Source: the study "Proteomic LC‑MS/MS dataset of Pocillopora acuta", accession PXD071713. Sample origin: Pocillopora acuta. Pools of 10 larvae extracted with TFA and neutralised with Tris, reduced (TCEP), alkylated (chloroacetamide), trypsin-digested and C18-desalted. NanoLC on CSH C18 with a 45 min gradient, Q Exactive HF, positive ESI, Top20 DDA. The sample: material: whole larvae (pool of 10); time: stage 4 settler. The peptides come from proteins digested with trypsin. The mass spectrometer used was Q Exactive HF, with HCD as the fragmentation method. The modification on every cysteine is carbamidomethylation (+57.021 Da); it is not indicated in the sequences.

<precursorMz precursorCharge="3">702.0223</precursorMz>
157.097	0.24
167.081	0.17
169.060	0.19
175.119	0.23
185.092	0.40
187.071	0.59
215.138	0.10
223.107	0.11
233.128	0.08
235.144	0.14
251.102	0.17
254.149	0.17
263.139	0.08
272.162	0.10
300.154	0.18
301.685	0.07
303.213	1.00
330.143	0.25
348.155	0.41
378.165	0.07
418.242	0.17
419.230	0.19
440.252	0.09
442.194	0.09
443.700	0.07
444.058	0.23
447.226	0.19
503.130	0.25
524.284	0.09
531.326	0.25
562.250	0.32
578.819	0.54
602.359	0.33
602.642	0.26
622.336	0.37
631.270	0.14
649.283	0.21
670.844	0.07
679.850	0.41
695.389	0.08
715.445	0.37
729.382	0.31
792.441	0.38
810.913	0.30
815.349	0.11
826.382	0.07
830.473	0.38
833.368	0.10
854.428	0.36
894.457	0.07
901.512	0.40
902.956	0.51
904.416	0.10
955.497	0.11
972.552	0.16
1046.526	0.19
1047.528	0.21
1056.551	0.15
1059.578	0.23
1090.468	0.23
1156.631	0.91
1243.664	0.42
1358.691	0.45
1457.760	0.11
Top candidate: EGIPSYVDSPSAADLAIDKR
ID confidence: 99%
Precursor mass error: -1.6 ppm; Matched intensity: 78%; Bond coverage: 18 of 19; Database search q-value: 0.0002; Order taken from the database: E1-G2
Assignments: {"internal PS-CO": 157.097, "internal PS-H2O": 167.081, "b2-H2O": 169.060, "y1": 175.119, "internal PS": 185.092, "b2": 187.071, "internal SY-CO": 223.107, "internal YV-CO": 235.144, "internal SY": 251.102, "internal YV": 263.139, "a3": 272.162, "b3": 300.154, "y5++": 301.685, "y2": 303.213, "internal PSY-H2O": 330.143, "internal PSY": 348.155, "internal YVD": 378.165, "y3": 418.242, "internal PSAAD": 442.194, "internal PSYV": 447.226, "y4": 531.326, "internal PSYVD": 562.250, "y11++": 578.819, "y5": 602.359, "y12++": 622.336, "internal PSYVDS": 649.283, "y13-H2O++": 670.844, "y13++": 679.850, "y6": 715.445, "y14++": 729.382, "y15++": 810.913, "y7": 830.473, "y16++": 854.428, "y8": 901.512, "y17++": 902.956, "y9": 972.552, "y10": 1059.578, "y11": 1156.631, "y12": 1243.664, "y13": 1358.691, "y14": 1457.760}